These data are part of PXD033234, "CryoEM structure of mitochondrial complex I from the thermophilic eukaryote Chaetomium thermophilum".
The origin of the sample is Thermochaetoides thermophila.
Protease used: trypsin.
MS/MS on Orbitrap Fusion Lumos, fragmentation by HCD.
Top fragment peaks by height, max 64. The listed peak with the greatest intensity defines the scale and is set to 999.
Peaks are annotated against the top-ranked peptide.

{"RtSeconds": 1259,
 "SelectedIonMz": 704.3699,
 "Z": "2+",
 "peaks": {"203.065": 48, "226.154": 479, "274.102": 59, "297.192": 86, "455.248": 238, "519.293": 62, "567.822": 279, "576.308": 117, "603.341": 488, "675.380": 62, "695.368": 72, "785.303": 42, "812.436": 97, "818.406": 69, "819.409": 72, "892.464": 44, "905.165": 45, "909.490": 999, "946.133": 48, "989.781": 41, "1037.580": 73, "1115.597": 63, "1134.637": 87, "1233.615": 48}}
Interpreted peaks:
909.490  y9+
603.341  y12++
226.154  int(PK)
567.822  y11++
455.248  y9++
576.308  y6+
812.436  y8+
1134.637  y11+
297.192  int(APK)
1037.580  y10+
695.368  prec-H2O++
519.293  y10++
675.380  y7+
274.102  b3+
1233.615  b13+
203.065  b2+
892.464  y9-NH3+
Putative peptide: SDAPKPHVAASATR
Conf.: confident
Competing matches: none in contention
PTMs: none
Elemental formula: C59H98N20O20
Calculated mass: 1406.7266 Da
Mass error: -1.0 ppm
Intensity explained: 90%
Cleavages seen: 8 of 13
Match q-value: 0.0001
Protein match: tRNA-intron lyase (CTHT_0069270, G0SHA1)
Protein positions: 244-257
Protein's organism: Chaetomium thermophilum
Observed mass: 1406.725 Da
Residues the ladder does not order: S1-D2, A9-T13